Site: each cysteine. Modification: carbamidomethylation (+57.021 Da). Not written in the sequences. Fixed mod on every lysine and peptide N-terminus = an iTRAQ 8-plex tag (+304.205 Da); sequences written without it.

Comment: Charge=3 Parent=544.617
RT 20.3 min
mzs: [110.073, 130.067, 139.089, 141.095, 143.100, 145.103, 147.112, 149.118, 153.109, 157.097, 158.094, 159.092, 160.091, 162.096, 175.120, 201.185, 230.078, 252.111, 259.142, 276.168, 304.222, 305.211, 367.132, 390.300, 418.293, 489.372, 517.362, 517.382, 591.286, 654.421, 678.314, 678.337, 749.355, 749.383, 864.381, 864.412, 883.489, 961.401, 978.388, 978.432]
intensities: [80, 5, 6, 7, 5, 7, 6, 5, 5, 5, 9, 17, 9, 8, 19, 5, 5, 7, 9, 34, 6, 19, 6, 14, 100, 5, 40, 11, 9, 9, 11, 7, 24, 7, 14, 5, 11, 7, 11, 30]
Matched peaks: {"y1 +R": 175.12, "y2 +T": 276.17, "y4 +WE": 591.29, "y5 +S": 678.31, "y6 +A": 749.36, "y7 +D": 864.38, "y8 +N": 978.43, "b1 +I": 418.29, "b2 +V": 517.36, "b3 +H": 654.42, "b5 +ND": 883.49, "y1-NH3": 158.09, "y2-NH3": 259.14, "y8-NH3": 961.40, "a1": 390.30, "a2": 489.37, "int(ND)": 230.08, "int(HND)": 367.13, "Imm-H": 110.07, "Imm-W": 159.09, "tag ion": 305.21}
Putative peptide: IVHNDASWETR
Estimated confidence: firm
Modified residues: only the fixed ones | Calculated mass: 1630.8370 Da | Protein's organism: Felis catus | Order not shown by the fragments: W8-E9

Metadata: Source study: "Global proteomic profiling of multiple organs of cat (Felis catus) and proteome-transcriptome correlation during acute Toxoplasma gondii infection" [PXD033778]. The sample is from Felis catus. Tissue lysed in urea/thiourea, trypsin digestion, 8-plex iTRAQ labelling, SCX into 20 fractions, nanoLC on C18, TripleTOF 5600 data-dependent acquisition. Experimental condition: time: 7 days post-infection. The proteins had been digested by trypsin. Note that the instrument was TripleTOF 5600.